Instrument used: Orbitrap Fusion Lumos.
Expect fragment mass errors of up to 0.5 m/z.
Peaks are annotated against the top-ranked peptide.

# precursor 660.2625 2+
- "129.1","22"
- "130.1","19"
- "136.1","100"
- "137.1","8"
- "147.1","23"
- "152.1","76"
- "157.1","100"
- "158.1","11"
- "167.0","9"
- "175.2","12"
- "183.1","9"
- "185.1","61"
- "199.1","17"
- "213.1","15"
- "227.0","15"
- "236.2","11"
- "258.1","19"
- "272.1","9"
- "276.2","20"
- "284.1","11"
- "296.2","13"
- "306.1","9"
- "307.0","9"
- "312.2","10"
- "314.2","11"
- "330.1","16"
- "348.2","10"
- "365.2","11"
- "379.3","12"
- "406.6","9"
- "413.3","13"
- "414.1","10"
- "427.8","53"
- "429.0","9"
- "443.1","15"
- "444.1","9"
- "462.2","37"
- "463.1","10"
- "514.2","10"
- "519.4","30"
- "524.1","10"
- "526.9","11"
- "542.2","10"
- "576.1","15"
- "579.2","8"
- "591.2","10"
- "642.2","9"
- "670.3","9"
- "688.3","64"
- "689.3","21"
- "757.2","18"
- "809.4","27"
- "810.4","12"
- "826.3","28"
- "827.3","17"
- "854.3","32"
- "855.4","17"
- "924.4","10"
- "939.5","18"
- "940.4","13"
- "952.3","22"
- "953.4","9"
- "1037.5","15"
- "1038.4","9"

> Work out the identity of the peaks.
157.1 (a(2)) | 688.3 (y(6)) | 185.1 (b(2)) | 462.2 (y(4)) | 519.4 (y(9)-H3PO4++) | 147.1 (y(1)) | 129.1 (y(1)-H2O) | 689.3 (y(6) iso1) | 276.2 (y(2)) | 258.1 (y(2)-H2O) | 757.2 (y(7)-H3PO4) | 1037.5 (y(9)-H3PO4) | 296.2 (y(5)++) | 924.4 (y(8)-H3PO4) | 463.1 (y(4) iso1) | 591.2 (y(5)) | 1038.4 (y(9)-H3PO4 iso1) | 670.3 (y(6)-H2O)

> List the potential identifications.
ALLS[Phospho]S[Phospho]PEGEEK (prob. 0.99)

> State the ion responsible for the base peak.
The peak at m/z 157.1 is assigned to a(2), which represents the first 2 residues (AL), charge 1+, minus CO.

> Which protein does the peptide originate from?
E3 ubiquitin-protein ligase MYCBP2 (Mycbp2, Q7TPH6), residues 3999 to 4009.

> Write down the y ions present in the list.
y1, y2, y4, y5 and y6.